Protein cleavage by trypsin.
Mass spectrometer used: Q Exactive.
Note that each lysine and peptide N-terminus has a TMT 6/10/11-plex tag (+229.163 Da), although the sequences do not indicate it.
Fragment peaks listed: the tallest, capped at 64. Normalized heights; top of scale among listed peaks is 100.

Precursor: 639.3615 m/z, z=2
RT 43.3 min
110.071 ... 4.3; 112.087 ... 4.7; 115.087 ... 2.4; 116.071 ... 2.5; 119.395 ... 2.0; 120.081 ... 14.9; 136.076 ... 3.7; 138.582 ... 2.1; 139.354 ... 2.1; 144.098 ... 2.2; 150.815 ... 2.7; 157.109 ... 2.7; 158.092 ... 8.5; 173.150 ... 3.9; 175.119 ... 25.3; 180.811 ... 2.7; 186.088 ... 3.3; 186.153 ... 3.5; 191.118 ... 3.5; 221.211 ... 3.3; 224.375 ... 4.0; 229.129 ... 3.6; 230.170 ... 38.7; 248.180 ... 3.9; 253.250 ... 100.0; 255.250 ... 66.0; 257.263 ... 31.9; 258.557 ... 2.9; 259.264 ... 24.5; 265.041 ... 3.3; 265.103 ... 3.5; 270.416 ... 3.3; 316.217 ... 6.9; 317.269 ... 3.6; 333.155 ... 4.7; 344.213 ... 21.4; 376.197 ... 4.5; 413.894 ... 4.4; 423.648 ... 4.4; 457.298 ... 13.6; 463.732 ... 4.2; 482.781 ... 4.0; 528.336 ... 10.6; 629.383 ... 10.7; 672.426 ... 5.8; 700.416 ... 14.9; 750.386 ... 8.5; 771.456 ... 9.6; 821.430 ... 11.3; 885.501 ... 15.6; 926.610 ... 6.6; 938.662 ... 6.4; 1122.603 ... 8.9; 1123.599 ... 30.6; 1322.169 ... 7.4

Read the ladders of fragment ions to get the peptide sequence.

Charge 2+ and m/z 639.3615 put the neutral mass of the precursor at 1276.708 Da.

y-ion series, C-terminus onward, starting at 19.018 (water plus a proton):
y1 175.119: +156.101 = R
y? 750.386: +575.267 = an unresolved gap
y? 821.430: +71.044 = A
Last y ion to whole peptide (MH+): 456.29 = a gap that could be A + R, or L/I + N, or Q + V, after taking off the terminal +229.16

b ions, from the N-terminus, starting at a proton (1.007):
b1 344.213: +343.206 = N with the terminal +229.16
b2 457.298: +113.085 = L/I
b3 528.336: +71.038 = A
b4 629.383: +101.047 = T
b5 700.416: +71.033 = A
b6 771.456: +71.040 = A
b7 885.501: +114.045 = N
From the last b ion to the whole peptide (MH+ - H2O): 374.20 = an unresolved gap

Joining the ladders at b 885.501 and y 175.119: 218.10 = a gap that could be A + F

The steps fix NLATAAN[218.10 Da]R, where a mass stands for residues that they leave open. L = Leu or Ile.

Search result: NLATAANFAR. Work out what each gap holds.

FA accounts for the 218.10 gap (calc. 218.106).
The peptide's calculated mass is 1276.709 Da.

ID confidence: secure, 99%
Peaks accounted for: 230.170 -> cleaved tag | 175.119 -> y1 | 344.213 -> b1 | 885.501 -> b7 | 120.081 -> Imm-F | 700.416 -> b5 | 457.298 -> b2 | 821.430 -> y8 | 629.383 -> b4 | 528.336 -> b3 | 771.456 -> b6 | 158.092 -> y1-NH3 | 750.386 -> y7 | 316.217 -> a1 | 672.426 -> a5 | 112.087 -> Imm-R-NH3 | 333.155 -> int. ANF | 376.197 -> y3-NH3 | 229.129 -> y2-NH3 | 157.109 -> y1-H2O